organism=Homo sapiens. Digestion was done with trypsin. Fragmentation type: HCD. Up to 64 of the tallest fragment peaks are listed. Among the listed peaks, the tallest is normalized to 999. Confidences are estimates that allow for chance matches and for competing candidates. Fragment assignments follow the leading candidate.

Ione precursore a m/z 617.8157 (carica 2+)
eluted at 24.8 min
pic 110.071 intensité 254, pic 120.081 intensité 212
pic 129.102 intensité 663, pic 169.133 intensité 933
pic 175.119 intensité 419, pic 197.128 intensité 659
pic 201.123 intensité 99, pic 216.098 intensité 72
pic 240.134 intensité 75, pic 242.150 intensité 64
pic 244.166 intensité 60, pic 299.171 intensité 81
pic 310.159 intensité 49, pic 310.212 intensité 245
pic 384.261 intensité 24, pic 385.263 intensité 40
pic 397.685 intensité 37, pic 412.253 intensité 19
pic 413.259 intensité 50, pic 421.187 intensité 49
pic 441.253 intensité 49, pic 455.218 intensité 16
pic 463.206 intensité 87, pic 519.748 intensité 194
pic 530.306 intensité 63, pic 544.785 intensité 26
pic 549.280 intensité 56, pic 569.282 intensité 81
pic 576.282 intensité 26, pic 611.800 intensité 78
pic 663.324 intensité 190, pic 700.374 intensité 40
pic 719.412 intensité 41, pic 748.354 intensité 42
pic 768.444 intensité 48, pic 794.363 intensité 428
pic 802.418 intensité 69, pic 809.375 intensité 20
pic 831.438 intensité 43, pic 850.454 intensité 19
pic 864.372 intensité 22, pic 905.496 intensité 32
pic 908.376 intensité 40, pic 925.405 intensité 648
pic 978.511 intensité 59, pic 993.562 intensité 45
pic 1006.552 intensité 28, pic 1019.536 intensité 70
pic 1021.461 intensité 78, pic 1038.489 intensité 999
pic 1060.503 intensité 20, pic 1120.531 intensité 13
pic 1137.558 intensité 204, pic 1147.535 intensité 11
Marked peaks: 169.133 = a2; 175.119 = y1; 197.128 = b2; 310.212 = b3; 397.685 = y6 2+; 413.259 = a4; 421.187 = y3; 441.253 = b4; 463.206 = y7 2+; 519.748 = y8 2+; 549.280 = y4; 569.282 = y9 2+; 663.324 = y5; 794.363 = y6; 908.376 = y7-NH3; 925.405 = y7; 1021.461 = y8-NH3; 1038.489 = y8; 1060.503 = b9; 1120.531 = y9-NH3; 1137.558 = y9
Match: PVLMMNKMDR
Confidence: high, 90%
Mods: none
Calculated monoisotopic mass: 1233.6032 Da
Precursor mass error: +11.0 ppm
Explained intensity: 69%
Order not shown by the fragments: M8-D9